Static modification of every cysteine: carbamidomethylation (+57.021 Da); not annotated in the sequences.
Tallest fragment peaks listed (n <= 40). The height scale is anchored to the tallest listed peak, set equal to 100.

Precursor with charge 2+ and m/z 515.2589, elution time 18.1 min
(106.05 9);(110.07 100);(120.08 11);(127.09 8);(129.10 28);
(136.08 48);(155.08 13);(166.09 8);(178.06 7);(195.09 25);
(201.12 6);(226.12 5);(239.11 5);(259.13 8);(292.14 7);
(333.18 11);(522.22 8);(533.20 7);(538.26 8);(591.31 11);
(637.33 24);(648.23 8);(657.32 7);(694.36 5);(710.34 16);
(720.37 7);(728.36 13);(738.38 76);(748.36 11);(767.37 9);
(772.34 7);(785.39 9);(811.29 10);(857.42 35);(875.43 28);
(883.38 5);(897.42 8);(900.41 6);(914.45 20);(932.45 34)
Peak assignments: y1 +F at 166.09, y4 +RSE at 538.26, y5 +V at 637.33, y6 +T at 738.38, y7 +H at 875.43, y8 +G at 932.45, b2 +PG at 155.08, b3 +H at 292.14, y6-H2O at 720.37, y7-H2O at 857.42, y8-H2O at 914.45, a2 at 127.09, int. GH at 195.09, int. TV at 201.12, int. HT at 239.11, imm. H at 110.07, imm. F at 120.08
Peptide matches:
  PGHTVRSEF - confident, 99%
Modifications: none
Formula: C45H68N14O14
Monoisotopic mass: 1028.5039 Da
Error: -0.7 ppm
Matched intensity: 62%
Backbone bonds with an ion: 6 of 8
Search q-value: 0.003
Protein match: Ketol-acid reductoisomerase (NADP(+)) (ilvC, Q9HVA2)
Protein positions: 132-140
Protein's organism: Pseudomonas aeruginosa
Precursor neutral mass: 1028.503 Da
Cleavage: one end was not made by the enzyme
Stretches of unproven order: R6-E8

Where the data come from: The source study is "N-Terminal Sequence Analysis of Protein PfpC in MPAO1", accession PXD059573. Organism of origin: Pseudomonas aeruginosa PAO1. Sample conditions: strain: MPAO1; extract: in-gel protease digest. The protein sample was treated with chymotrypsin for digestion. Acquired on Q Exactive HF.